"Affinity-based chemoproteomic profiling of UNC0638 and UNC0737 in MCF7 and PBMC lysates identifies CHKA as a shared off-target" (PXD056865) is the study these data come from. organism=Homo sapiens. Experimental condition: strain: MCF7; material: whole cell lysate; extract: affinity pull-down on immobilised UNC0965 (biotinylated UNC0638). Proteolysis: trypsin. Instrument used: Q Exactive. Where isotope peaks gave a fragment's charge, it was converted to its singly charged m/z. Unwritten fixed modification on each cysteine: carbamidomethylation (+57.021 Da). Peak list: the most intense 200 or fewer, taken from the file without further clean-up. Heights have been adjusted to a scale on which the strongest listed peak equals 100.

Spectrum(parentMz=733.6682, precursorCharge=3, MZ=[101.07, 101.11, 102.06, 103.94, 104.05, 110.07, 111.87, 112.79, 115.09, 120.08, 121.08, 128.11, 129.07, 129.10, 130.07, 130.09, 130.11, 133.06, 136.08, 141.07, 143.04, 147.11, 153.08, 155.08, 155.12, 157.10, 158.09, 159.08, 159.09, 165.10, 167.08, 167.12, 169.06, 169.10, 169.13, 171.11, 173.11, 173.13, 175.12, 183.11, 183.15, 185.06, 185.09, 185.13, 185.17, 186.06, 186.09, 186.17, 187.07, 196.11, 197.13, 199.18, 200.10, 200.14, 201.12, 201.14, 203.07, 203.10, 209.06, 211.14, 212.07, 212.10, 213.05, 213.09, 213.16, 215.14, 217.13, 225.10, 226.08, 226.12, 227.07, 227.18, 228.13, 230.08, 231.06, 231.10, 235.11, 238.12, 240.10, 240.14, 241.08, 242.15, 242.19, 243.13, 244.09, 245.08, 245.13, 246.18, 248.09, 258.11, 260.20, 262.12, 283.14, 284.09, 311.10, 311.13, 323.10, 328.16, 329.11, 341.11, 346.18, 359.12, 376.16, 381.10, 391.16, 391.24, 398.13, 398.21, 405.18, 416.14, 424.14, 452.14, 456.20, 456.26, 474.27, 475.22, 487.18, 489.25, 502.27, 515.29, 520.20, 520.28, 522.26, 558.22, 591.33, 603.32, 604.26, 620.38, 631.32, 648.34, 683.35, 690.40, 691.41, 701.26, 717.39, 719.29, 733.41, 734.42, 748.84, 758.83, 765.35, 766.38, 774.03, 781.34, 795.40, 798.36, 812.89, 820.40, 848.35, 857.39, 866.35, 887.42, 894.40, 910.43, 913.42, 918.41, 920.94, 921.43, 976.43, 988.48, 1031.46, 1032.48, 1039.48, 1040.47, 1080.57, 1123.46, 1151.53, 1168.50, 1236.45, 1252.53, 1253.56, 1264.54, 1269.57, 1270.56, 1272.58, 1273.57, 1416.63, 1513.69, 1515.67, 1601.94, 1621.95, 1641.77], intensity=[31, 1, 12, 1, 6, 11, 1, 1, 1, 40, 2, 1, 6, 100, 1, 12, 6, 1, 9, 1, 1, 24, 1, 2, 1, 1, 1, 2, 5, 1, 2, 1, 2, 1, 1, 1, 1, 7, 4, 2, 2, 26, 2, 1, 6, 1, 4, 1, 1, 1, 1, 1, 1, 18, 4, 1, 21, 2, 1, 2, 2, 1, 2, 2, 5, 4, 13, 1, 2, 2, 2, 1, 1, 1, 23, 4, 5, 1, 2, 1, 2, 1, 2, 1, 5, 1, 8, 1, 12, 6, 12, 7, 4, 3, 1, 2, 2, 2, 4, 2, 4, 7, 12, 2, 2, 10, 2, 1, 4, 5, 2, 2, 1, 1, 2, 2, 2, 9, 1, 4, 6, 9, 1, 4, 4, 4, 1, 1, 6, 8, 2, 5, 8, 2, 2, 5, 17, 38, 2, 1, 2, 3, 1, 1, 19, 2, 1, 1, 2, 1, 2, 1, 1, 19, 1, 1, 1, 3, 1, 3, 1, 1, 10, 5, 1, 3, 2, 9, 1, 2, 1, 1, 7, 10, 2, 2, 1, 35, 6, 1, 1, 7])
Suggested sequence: DDQGAAKPFTEEDFQEMIK, 99%
Mods: none; Calculated mass: 2197.9838 Da; Share of listed intensity explained: 52%; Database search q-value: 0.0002; Organism: Homo sapiens; Precursor neutral mass: 2197.983 Da; Order taken from the database: T10-E11
Matched peaks: 101.07 Imm-Q; 101.11 Imm-K; 102.06 Imm-E; 104.05 Imm-M; 120.08 Imm-F; 121.08 Imm-F+i; 129.10 y(1)-18; 130.09 y(1)-17; 130.11 y(1)-18+i; 147.11 y(1); 200.10 internal GAA; 203.07 a(2); 213.05 b(2)-18; 231.06 b(2); 242.19 y(2)-18; 260.20 y(2); 328.16 internal QGAA; 341.11 b(3)-18; 346.18 internal PFT; 359.12 b(3); 391.16 internal DFQ; 391.24 y(3); 398.13 b(4)-18; 398.21 y(6)(2+); 405.18 internal FQE; 416.14 b(4); 474.27 internal KPFT; 475.22 internal PFTE; 487.18 b(5); 502.27 y(4)-18; 520.20 internal EDFQ; 520.28 y(4); 558.22 b(6); 631.32 y(5)-17; 648.34 y(5); 719.29 internal PFTEED; 765.35 b(8)-18; 795.40 y(6); 812.89 y(13)-17(2+); 910.43 y(7); 920.94 y(16)(2+); 1039.48 y(8); 1252.53 y(10)-17; 1269.57 y(10); 1416.63 y(11); 1513.69 y(12); 1641.77 y(13)